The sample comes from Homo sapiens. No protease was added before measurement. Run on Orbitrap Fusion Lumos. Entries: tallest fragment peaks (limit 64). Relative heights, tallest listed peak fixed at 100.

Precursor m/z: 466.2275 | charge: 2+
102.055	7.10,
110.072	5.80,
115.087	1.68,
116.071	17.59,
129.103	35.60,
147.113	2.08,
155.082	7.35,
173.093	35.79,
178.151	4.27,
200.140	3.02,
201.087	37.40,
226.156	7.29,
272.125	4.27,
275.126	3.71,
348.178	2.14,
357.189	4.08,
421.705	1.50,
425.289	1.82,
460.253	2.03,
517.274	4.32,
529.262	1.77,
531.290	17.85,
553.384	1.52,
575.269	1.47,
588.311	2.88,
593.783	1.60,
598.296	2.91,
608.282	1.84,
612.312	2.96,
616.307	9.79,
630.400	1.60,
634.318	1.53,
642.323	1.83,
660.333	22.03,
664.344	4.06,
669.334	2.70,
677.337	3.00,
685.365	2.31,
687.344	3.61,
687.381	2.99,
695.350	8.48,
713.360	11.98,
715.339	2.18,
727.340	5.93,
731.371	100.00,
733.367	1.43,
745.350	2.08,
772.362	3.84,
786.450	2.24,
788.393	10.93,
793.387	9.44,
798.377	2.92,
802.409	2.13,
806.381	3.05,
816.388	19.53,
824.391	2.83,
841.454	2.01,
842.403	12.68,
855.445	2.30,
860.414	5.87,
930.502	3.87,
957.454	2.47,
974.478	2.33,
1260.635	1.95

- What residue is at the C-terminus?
  Residue: proline (P).

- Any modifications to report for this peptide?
  No, nothing to report.

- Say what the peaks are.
  102.055 -> imm(E), 116.071 -> y1, 173.093 -> a2, 201.087 -> b2, 272.125 -> b3, 357.189 -> int EAR, 421.705 -> y8-H2O^2+, 460.253 -> y4, 531.290 -> y5, 642.323 -> y6-H2O, 660.333 -> y6, 687.344 -> a7, 713.360 -> y7-H2O, 715.339 -> b7, 731.371 -> y7, 788.393 -> a8, 798.377 -> b8-H2O, 816.388 -> b8, 842.403 -> y8-H2O, 860.414 -> y8

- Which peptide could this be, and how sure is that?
  AEAEARSTP
ID confidence: 0.99

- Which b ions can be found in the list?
  b2, b3, b7 and b8.

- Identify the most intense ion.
  The peak at m/z 731.371 is assigned to y7, which represents the last 7 residues (AEARSTP), charge 1+.

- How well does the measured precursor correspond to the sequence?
  Against the calculated m/z of 466.2276, the error is -0.2 ppm.